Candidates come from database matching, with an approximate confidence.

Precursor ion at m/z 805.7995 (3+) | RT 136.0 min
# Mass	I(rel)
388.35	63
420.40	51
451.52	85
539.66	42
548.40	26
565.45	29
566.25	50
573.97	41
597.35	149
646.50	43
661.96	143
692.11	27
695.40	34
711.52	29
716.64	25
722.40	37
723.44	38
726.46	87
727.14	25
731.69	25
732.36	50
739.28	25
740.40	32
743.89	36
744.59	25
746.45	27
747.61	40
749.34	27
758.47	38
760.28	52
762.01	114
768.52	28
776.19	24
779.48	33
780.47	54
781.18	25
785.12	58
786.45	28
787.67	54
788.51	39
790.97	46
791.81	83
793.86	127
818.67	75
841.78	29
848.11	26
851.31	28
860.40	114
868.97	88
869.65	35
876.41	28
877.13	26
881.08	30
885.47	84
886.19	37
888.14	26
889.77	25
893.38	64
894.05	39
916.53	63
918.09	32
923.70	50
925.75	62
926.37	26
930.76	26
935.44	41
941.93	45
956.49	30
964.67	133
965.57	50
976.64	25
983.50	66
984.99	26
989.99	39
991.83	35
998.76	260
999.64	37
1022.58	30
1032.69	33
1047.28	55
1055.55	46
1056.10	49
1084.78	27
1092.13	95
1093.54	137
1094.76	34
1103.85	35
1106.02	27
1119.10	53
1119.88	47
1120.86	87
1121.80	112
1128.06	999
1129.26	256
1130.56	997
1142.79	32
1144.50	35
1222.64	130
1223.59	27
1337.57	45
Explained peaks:
* 566.25 = y4
* 780.47 = y6
* 964.67 = y8
* 1093.54 = y9
* 1222.64 = y10
* 1337.57 = y11
* 885.47 = y12 2+
* 998.76 = y14 2+
* 646.50 = b3
* 597.35 = b5 2+
* 661.96 = b6 2+
* 726.46 = b7 2+
* 762.01 = b8 2+
* 868.97 = b10 2+
* 860.40 = b10-H2O 2+ or b10-NH3 2+
* 965.57 = y8 13C
* 1223.59 = y10 13C
Rank 1: [+304.2071]-DILK[+304.2071]DEEALTLFLMR
Reliability: firm
Other possibilities: -
Mods: a TMTpro tag on the N-terminus and a TMTpro tag on K4; Chemical formula: C97[13C]14H185N21[15N]4O31S; Share of listed intensity explained: 23%; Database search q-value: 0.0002; Protein: Retinal-specific phospholipid-transporting ATPase ABCA4 (Abca4, O35600); Residues: 155-169; Species: Mus musculus; Order not shown by the fragments: F12-R15

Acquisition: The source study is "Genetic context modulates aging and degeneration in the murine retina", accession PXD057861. The sample derives from Mus musculus. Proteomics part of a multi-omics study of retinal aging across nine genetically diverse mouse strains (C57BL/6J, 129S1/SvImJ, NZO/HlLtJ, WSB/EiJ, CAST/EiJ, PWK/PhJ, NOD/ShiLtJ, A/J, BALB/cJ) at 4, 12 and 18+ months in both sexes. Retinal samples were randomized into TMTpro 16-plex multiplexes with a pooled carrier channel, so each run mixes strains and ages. Recorded for this sample: material: retina; mixed conditions: nine mouse strains at 4, 12 and 18 months, both sexes, plus pooled carrier channel. Proteins were digested with trypsin. Note that the data were acquired on Orbitrap Eclipse with CID fragmentation. The fragment scans are low resolution (about ±0.5 m/z).